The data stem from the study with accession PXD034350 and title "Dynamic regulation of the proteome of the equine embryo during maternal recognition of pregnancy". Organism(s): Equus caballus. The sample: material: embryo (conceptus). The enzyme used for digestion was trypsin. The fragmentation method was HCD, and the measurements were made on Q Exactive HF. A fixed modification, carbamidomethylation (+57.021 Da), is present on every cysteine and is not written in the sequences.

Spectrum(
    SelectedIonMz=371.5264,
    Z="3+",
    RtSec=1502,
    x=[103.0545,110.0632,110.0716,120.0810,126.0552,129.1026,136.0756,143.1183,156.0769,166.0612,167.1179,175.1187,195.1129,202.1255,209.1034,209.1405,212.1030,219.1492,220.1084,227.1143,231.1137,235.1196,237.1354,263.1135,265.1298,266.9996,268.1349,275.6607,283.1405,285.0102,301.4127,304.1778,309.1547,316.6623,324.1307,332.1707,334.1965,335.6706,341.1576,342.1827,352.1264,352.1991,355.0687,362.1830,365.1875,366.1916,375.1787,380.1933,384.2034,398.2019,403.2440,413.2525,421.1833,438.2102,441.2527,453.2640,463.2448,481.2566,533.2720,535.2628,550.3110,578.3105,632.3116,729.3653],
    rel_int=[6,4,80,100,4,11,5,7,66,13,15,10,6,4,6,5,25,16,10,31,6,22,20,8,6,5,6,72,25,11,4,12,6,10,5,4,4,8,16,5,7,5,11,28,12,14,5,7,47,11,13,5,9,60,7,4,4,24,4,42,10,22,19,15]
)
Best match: FVHPPPPNAH (near certain)
PTMs: none; Elemental formula: C53H73N15O12; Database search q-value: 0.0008; From protein: Keratin, type I cytoskeletal 19 (A0A3Q2L5E0); Observed mass: 1111.557 Da; Stretches of unproven order: F1-H3
Identified fragments: 110.07 -> imm. H; 120.08 -> imm. F; 156.08 -> y1; 167.12 -> internal PP-CO; 195.11 -> internal PP; 209.10 -> y2-H2O; 209.14 -> internal VH-CO; 212.10 -> internal PN; 219.15 -> a2; 227.11 -> y2; 235.12 -> internal HP; 237.14 -> internal VH; 268.13 -> y5²⁺; 283.14 -> internal PNA; 309.15 -> internal PPN; 316.66 -> y6²⁺; 324.13 -> y3-NH3; 332.17 -> internal HPP; 341.16 -> y3; 365.19 -> y7²⁺; 366.19 -> b3-H2O; 380.19 -> internal PPNA; 384.20 -> b3; 421.18 -> y4-NH3; 438.21 -> y4; 453.26 -> a4; 463.24 -> b4-H2O; 481.26 -> b4; 535.26 -> y5; 550.31 -> a5; 578.31 -> b5; 632.31 -> y6; 729.37 -> y7